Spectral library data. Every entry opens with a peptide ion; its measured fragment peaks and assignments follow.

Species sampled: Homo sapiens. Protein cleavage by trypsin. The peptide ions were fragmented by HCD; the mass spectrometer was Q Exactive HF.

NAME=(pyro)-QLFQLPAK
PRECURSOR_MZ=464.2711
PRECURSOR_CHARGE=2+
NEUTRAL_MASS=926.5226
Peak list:
120.0814/100 F immonium
361.0279/48
315.2041/44 y3
129.1033/28 y1-H2O
431.0884/27
197.1293/26 a2
147.1132/25 y1
428.2878/25 y4
276.1339/17 int. FQ
130.0870/15 y1-NH3
110.0722/14
130.0659/14
136.0762/14
343.0175/13
201.1242/12 y2-NH3
539.3237/12 y5-NH3
633.3257/12
175.1201/12
123.0812/11
101.0718/10 Q immonium
115.0763/9
372.1941/9 b3
457.7427/8
360.0309/8
169.0861/8
109.0657/8
101.0609/8
218.1505/8 y2
187.1086/8
359.0291/7
212.6971/7
170.0596/7
165.1038/7
199.1817/7
299.6969/6
389.2192/6 int. LFQ
102.0561/6
125.0603/6
159.0930/6
111.0815/6
422.2271/5
703.4131/5 y6
149.0459/5
215.1406/5
169.1349/5
139.0760/5
579.3214/5
233.1658/5
343.6982/4 y6-NH3(2+)
466.2306/4
274.1207/4
204.1381/4
173.1316/4
172.9907/4
500.2584/4 b4
107.0496/4
143.1186/4
704.3562/4
624.3272/4
113.0611/4
302.1512/4
103.0552/4
178.5677/3
END
P(correct): 99%

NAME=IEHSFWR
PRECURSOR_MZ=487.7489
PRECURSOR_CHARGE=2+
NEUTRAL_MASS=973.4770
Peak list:
729.4286/100
219.1171/67
110.0720/67 H immonium
171.1499/53
233.0929/51
274.1883/48
575.3246/46
175.1198/43 y1
120.0815/38 F immonium
166.0869/37
136.0763/36
237.1241/36
419.7445/34
595.3019/32 y4
777.4204/30
304.1303/29
713.4224/28
155.1184/25
199.1451/24
147.1134/24
366.6829/23 y5(2+)
536.2809/23
511.3271/22
129.1030/22
223.1086/21
516.3163/20
201.0879/18
838.4813/18
732.3606/18 y5
664.3373/16
672.4085/14
251.1032/14
247.1120/14
130.0870/13
828.4990/13
260.1978/12
215.1397/12 a2
159.0771/12
357.6784/11 y5-H2O(2+)
300.1566/11
282.1472/11
789.3577/10
183.1137/10
449.7130/9
456.2710/9
173.0927/9
747.4052/9
102.0556/8 E immonium
647.3093/8
201.1240/8
254.1503/8
674.3979/8
403.2319/8
605.3303/8
389.2147/8
200.1407/8
645.2969/8
861.4031/7 y6
158.0931/7 y1-NH3
185.1656/7
246.1823/7
288.1656/7
365.1868/7
197.1287/7
END
P(correct): 99%

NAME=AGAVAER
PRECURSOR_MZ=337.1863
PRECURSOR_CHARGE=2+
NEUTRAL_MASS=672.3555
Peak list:
432.2218/100
197.1293/96
328.1810/90 prec-H2O(2+)
175.1198/76 y1
415.1951/66
196.1454/57
304.1622/47 y2
561.3025/45
101.0719/27 a2
545.3059/25 y5
129.1028/22
129.0664/21 b2
261.1567/20
202.0832/20
397.1842/20
224.1399/17
158.0930/16 y1-NH3
225.1234/15
414.2086/14
474.2700/13 y4
147.1135/12
375.2002/11 y3
214.1561/11
560.2821/11
303.1794/10
286.1545/9 y2-H2O
130.0874/9
141.0667/9
242.1516/8 int. AVA
360.2255/8
602.3263/7 y6
543.2582/7
226.1202/7
208.1015/7
116.0714/7
207.6099/7
199.0959/7
301.1521/6
269.1265/6
112.0877/6 R-NH3 immonium
173.1294/6
241.0833/6
131.1183/6
352.1989/6 b5-H2O
115.0875/5
457.2527/5
244.1300/5
287.1365/5 y2-NH3
353.1849/5
113.0717/5
186.1240/5
319.6705/5
398.1720/5
169.1345/5
102.0558/4 E immonium
214.1196/4
244.1674/4
143.1187/4
499.2510/3 b6
380.1580/3
110.0718/3
155.0818/3
201.1250/3
240.0992/3
END
P(correct): 99%

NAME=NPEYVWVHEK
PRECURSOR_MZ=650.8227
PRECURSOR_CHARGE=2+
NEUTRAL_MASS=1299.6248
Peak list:
187.1448/100
586.3690/93
175.1196/83
136.0761/82 Y immonium
129.1029/68 y1-H2O
698.3672/62 y5
413.2165/54 y3
147.1132/54 y1
227.1037/52
960.5003/51 y7
631.3724/47
618.8169/46
215.1397/45
110.0721/44 H immonium
101.0717/43
120.0814/40
797.4313/39 y6
633.3477/38
212.1042/35 b2
319.1499/35
199.1086/33
359.0277/32
1085.6217/32
593.8019/30 y9(2+)
249.1609/30
318.1440/30
341.1467/29 b3
195.0767/27 b2-NH3
512.2857/26 y4
102.0559/26 E immonium
390.1723/26
324.1197/24 b3-NH3
313.1876/24
130.0868/24 y1-NH3
763.3735/24
1089.5479/23 y8
201.1246/22
155.0823/22
713.3964/22
260.1990/21
632.3594/21
321.1579/21
600.3123/20
277.1564/20
404.2398/20
173.1301/19
1014.5798/19
373.1649/17
926.4396/16
945.4826/16
618.3390/16
561.2802/16
585.3634/15
240.1362/15
674.3273/15
272.1723/15
258.1467/15 y2-H2O
276.1581/14 y2
169.1347/14
242.1509/14
449.2181/14 int. YVW
634.3411/14
355.0716/14
267.1096/14
END
P(correct): 99%

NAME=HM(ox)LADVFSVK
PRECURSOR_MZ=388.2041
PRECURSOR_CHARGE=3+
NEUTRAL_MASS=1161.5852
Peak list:
143.1185/100
604.3516/87
491.2669/68
490.2638/43
375.2363/29
603.3477/28
120.0815/27 F immonium
171.1136/26
694.3574/25
175.1197/24
793.4225/19
147.1133/16 y1
584.2521/14 b5
480.2840/14 y4
129.1029/13 y1-H2O
285.1031/12 b2
240.1353/11
333.2142/10 y3
398.1863/10 b3
110.0720/9 H immonium
130.0871/8 y1-NH3
173.1296/8
579.3314/8
520.2538/8 b5-CH4SO
201.1249/7
133.0869/6
136.0764/6
246.1818/6 y2
515.3328/6
185.1654/5
187.1088/5
316.1793/5
233.1657/5
258.1457/5
371.2325/5
469.2249/4 b4
159.1128/4
229.1194/4
473.2493/4
199.1817/4
102.0555/4
302.6798/4
525.7857/4
397.2144/4
158.0928/3
288.2057/3
587.3243/3
450.2862/3
235.1125/3 b4(2+)
334.1882/3 b3-CH4SO
380.1785/3 b3-H2O
212.1406/3
358.2136/3
586.3385/3
229.1557/3 y2-NH3
328.0621/3
271.1792/3
400.2323/3
516.7814/2
197.1294/2
355.6660/2
462.2733/2 y4-H2O
662.3965/2
215.1039/2
END
P(correct): 99%